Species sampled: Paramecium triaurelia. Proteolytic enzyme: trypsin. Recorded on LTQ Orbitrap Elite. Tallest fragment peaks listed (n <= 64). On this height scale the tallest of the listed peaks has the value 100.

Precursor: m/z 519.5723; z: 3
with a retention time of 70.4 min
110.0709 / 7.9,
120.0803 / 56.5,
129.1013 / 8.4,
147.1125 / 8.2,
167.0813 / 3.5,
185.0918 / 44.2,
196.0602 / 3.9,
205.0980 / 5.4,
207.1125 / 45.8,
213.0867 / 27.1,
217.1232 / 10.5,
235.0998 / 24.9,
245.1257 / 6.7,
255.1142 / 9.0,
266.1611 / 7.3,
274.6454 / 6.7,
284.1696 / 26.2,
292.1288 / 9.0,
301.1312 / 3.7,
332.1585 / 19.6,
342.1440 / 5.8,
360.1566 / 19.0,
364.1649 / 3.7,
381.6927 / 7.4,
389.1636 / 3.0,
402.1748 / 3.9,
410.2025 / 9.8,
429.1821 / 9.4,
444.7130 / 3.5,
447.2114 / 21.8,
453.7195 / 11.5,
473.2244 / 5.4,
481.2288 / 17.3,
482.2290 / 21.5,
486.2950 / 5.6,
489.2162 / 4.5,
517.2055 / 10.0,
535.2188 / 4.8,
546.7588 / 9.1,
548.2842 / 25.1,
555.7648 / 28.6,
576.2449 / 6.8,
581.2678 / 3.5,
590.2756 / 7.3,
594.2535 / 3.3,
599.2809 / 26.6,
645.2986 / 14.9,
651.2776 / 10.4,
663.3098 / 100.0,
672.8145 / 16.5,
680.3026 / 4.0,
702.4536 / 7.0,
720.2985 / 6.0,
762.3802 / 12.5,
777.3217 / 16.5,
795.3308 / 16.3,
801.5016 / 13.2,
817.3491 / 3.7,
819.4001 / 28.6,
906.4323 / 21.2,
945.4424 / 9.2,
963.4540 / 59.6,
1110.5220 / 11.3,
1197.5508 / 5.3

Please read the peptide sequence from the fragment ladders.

The precursor, m/z 519.5723 with charge state 3+, has neutral mass 1555.695 Da.

The y ladder begins at 19.018 (water plus a proton) and is read from the C-terminus:
y1 147.1125: +128.0947 = K
y2 284.1696: +137.0571 = H
y4 548.2842: +264.1146 = a gap that fits T + Y (order open)
y5 663.3098: +115.0256 = D
y6 762.3802: +99.0704 = V
y7 819.4001: +57.0199 = G
y8 906.4323: +87.0322 = S
y9 963.4540: +57.0217 = G
y10 1110.5220: +147.0680 = F
y11 1197.5508: +87.0288 = S
Last y -> MH+ (whole peptide): 359.15 = a gap of unknown composition

b ions, from the N-terminus, starting at a proton (1.007):
b2 213.0867: +212.0794 = a gap that fits D + P (order open)
b3 360.1566: +147.0699 = F
b5 594.2535: +234.0969 = a gap that fits A + Y, or F + S, or H + P (order open)
b6 651.2776: +57.0241 = G
b8 795.3308: +144.0532 = a gap that fits G + S (order open)

These steps get as far as <212.0794>FSFGSGVD<264.1146>HK, leaving the gaps open.

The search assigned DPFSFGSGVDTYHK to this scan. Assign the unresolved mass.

DP weighs 212.080, for the gap of 212.0794.
TY weighs 264.111, for the gap of 264.1146.
Peptide mass: 1555.694 Da (calculated).

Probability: 0.99
Ion assignments: 147.1125 y1+ | 284.1696 y2+ | 548.2842 y4+ | 274.6454 y4++ | 663.3098 y5+ | 332.1585 y5++ | 762.3802 y6+ | 381.6927 y6++ | 819.4001 y7+ | 410.2025 y7++ | 906.4323 y8+ | 453.7195 y8++ | 963.4540 y9+ | 482.2290 y9++ | 1110.5220 y10+ | 555.7648 y10++ | 1197.5508 y11+ | 599.2809 y11++ | 672.8145 y12++ | 481.2288 y13+++ | 213.0867 b2+ | 360.1566 b3+ | 594.2535 b5+ | 651.2776 b6+ | 795.3308 b8+ | 129.1013 y1-H2O+ | 266.1611 y2-H2O+ | 645.2986 y5-H2O+ | 444.7130 y8-H2O++ | 945.4424 y9-H2O+ | 473.2244 y9-H2O++ | 546.7588 y10-H2O++ | 590.2756 y11-H2O++ | 342.1440 b3-H2O+ | 576.2449 b5-H2O+ | 720.2985 b7-H2O+ | 777.3217 b8-H2O+ | 185.0918 a2+ | 205.0980 internal FG | 292.1288 internal SFG | 301.1312 internal YH | 402.1748 internal TYH | 517.2055 internal DTYH | 110.0709 imm(H) | 120.0803 imm(F)